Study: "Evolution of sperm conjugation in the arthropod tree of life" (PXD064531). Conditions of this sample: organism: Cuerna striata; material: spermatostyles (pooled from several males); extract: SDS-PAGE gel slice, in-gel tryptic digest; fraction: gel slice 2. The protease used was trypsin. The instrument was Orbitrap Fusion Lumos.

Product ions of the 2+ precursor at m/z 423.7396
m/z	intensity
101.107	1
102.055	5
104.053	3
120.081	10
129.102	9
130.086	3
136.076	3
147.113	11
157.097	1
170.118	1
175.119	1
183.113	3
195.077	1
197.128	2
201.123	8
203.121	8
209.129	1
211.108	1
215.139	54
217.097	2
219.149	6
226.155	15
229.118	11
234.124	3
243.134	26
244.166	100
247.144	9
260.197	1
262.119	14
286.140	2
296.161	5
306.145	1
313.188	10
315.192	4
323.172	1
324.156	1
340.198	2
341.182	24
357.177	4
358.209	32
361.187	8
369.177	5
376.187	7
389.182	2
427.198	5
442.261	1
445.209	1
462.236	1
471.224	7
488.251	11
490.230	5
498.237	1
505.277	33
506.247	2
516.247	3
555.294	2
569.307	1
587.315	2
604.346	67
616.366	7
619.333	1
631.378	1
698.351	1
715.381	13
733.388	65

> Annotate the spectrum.
147.113 → y1 +K
244.166 → y2 +P
358.209 → y3 +N
505.277 → y4 +F
604.346 → y5 +V
733.388 → y6 +E
243.134 → b2 +IE
129.102 → y1-H2O
130.086 → y1-NH3
226.155 → y2-H2O
340.198 → y3-H2O
341.182 → y3-NH3
488.251 → y4-NH3
587.315 → y5-NH3
715.381 → y6-H2O
215.139 → a2
201.123 → int EV-CO
211.108 → int EV-H2O
219.149 → int VF-CO
229.118 → int EV
234.124 → int FN-CO
247.144 → int VF
262.119 → int FN
361.187 → int VFN
376.187 → int EVF
490.230 → int EVFN
101.107 → K immonium
102.055 → E immonium
120.081 → F immonium

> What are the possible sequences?
IEVFNPK
Match probability: 98%

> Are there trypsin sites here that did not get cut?
None.